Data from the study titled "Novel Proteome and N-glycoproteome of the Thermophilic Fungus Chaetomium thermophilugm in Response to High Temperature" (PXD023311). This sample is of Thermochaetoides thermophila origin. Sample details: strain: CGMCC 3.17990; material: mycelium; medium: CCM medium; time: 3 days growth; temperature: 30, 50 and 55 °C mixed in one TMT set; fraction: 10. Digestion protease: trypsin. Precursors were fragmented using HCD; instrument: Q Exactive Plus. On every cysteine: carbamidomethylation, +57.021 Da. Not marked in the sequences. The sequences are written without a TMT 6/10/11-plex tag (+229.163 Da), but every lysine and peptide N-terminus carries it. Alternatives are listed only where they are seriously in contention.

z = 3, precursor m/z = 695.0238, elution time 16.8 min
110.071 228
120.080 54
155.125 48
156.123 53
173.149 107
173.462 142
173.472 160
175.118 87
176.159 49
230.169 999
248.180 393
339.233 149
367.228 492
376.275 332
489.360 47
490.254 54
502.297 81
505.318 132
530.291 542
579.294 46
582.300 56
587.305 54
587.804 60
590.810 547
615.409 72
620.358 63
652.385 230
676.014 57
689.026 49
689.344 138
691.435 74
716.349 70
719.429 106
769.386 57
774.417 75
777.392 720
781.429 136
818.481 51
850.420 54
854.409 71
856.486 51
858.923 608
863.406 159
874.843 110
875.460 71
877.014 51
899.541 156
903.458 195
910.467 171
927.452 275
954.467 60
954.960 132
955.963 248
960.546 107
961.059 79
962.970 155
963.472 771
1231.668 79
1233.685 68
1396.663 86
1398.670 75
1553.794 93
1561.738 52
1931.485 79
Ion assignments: 376.275 y1 +K | 505.318 y2 +E | 652.385 y3 +F | 781.429 y4 +E | 910.467 y5 +E | 590.810 y7++ +NR | 1553.794 y10 +PFE | 777.392 y10++ | 858.923 y11++ +Y | 367.228 b1 +H | 530.291 b2 +Y | 774.417 b4 +PF | 903.458 b5 +E | 587.305 b7++ +NR | 716.349 b9++ +EE | 854.409 b11++ +FE | 582.300 y7-NH3++ | 850.420 y11-NH3++ | 1561.738 b10-NH3 | 339.233 a1 | 502.297 a2 | 875.460 a5 | 689.026 precursor-H2O+++ | 689.344 precursor-NH3+++ | 110.071 Imm-H | 120.080 Imm-F | 230.169 whole tag | 587.804 b7++ isotope
Top candidate: HYPFENREEFEK (prob. 99%)
Chemical formula: C90[13C]8H141N21[15N]2O27
Intensity explained: 59%
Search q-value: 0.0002
From protein: Isoleucine--tRNA ligase, cytoplasmic (CTHT_0007350, G0RYN8)
Position in protein: 537-548
Precursor neutral mass: 2082.050 Da